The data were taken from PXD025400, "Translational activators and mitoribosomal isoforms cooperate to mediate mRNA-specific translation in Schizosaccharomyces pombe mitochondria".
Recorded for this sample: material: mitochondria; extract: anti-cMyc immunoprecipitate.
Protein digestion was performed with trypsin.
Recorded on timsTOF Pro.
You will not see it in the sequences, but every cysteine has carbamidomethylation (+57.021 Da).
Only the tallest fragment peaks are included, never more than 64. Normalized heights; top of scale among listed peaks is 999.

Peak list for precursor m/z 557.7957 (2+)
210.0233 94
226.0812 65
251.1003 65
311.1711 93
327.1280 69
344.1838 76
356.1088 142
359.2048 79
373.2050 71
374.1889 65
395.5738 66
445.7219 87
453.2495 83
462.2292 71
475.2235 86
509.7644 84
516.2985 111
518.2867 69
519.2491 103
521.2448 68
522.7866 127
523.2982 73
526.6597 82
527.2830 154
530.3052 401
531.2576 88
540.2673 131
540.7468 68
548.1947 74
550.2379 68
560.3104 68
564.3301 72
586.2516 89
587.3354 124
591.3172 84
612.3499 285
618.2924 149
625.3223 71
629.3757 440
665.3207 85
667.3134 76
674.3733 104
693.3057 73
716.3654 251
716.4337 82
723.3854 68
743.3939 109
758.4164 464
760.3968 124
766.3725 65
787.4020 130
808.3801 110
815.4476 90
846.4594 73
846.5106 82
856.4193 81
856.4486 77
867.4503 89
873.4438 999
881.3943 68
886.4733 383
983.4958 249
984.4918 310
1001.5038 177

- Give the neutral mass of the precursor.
  Evaluating 2 × (m/z − 1.00728) gives 1113.577 Da.

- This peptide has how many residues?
  9 residues in total.

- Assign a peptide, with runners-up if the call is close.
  {"LQDEVNQLR": "very high, 99%"}

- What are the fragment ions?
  {"530.3052": "y4", "629.3757": "y5", "758.4164": "y6", "873.4438": "y7", "1001.5038": "y8", "612.3499": "y5-NH3", "856.4193": "y7-NH3", "983.4958": "y8-H2O"}

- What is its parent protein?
  Taz1-interacting factor 1 (taf1, O14261), residues 557 to 565.

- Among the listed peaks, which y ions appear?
  y4, y5, y6, y7 and y8.